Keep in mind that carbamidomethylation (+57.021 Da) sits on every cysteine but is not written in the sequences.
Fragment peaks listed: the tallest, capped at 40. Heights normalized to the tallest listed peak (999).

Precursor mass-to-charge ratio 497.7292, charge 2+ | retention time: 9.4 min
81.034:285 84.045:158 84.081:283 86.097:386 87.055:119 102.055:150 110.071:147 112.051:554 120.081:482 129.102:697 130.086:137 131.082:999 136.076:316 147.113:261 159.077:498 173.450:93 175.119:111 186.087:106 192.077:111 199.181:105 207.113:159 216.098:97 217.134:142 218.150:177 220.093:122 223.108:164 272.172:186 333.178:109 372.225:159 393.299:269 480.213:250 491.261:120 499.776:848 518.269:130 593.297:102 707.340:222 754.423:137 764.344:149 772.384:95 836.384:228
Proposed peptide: SAENIM(ox)DAK (0.99)
PTMs: oxidation on M6 | Calculated mass: 993.4437 Da | Intensity explained: 49% | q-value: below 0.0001 | Precursor neutral mass: 993.444 Da | Order not fixed by the main ion series: S1-A2
Peak annotations: 84.045 is imm. E-H2O, 84.081 is imm. K-NH3, 86.097 is imm. L/I, 87.055 is imm. N, 102.055 is imm. E, 129.102 is y1-H2O, 130.086 is y1-NH3, 131.082 is a2, 147.113 is y1, 159.077 is b2, 218.150 is y2, 333.178 is y3, 480.213 is y4, 593.297 is y5, 707.340 is y6, 772.384 is y7-CH4SO, 836.384 is y7

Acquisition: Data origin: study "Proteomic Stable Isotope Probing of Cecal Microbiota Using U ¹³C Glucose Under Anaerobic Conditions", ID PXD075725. Sample conditions: organism: mouse cecal microbiota; treatment: 100% U-13C glucose labelling; medium: deoxygenated M9 medium with 0.3 g/L sodium thioglycolate; setting: anaerobic incubation. Enzyme: trypsin. Recorded with HCD fragmentation (instrument: Orbitrap Fusion Lumos).